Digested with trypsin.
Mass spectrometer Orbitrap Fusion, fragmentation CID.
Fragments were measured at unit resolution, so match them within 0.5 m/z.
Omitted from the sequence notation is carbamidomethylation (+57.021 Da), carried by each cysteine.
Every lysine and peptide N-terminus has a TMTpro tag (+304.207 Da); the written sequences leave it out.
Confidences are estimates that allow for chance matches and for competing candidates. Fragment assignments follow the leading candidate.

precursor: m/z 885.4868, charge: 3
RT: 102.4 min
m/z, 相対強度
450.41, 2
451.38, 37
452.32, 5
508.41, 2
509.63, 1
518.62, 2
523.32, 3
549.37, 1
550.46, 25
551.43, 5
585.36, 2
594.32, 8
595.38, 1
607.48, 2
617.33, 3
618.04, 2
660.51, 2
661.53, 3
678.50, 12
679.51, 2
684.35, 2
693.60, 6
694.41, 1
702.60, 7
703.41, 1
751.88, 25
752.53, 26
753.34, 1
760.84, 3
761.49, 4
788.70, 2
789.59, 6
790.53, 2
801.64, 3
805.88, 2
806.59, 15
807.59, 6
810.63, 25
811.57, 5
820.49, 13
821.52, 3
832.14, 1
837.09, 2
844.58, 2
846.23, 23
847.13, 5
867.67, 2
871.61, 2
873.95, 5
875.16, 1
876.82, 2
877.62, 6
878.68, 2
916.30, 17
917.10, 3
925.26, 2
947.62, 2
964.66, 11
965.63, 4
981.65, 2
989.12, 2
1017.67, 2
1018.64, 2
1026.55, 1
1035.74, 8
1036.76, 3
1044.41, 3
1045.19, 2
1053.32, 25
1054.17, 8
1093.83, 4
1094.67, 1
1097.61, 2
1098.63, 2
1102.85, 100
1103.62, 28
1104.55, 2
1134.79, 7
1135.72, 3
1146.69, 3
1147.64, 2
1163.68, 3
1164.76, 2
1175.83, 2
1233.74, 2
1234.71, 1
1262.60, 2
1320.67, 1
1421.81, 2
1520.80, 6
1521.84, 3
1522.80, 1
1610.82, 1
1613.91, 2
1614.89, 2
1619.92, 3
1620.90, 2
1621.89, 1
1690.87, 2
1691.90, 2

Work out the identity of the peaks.
y1 = 451.38 | y1 iso1 = 452.32 | b2 = 523.32 | y2 = 550.46 | y2 iso1 = 551.43 | b3 = 594.32 | b3 iso1 = 595.38 | y3-NH3 = 661.53 | y3 = 678.50 | y3 iso1 = 679.51 | b12-H2O++ = 751.88 | y4-NH3 = 789.59 | y4-NH3 iso1 = 790.53 | b13-H2O++ = 801.64 | y4 = 806.59 | y4 iso1 = 807.59 | b13++ = 810.63 | b5 = 820.49 | b5 iso1 = 821.52 | b14-H2O++ = 837.09 | b14++ = 846.23 | y5 = 877.62 | y5 iso1 = 878.68 | b16-H2O++ = 916.30 | y6 = 964.66 | y6 iso1 = 965.63 | y7 = 1035.74 | y7 iso1 = 1036.76 | b18++ = 1053.32 | b19++ = 1102.85 | y8 = 1134.79 | y8 iso1 = 1135.72 | b8 = 1146.69 | b8 iso1 = 1147.64 | b10 = 1320.67 | b12 = 1520.80 | b12 iso1 = 1521.84 | b13 = 1619.92 | b13 iso1 = 1620.90

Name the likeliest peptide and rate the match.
{"SMAPEPTQSSTVVASAQQVK": 0.99}

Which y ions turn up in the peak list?
y1, y2, y3, y4, y5, y6, y7 and y8.

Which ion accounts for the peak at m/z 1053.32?
m/z 1053.32 corresponds to b18++, i.e. the first 18 residues (SMAPEPTQSSTVVASAQQ), charge 2+.

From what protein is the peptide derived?
Bridge-like lipid transfer protein family member 3B (BLTP3B, A0JNW5), residues 273 to 292.

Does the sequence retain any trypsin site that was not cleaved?
Count: 0.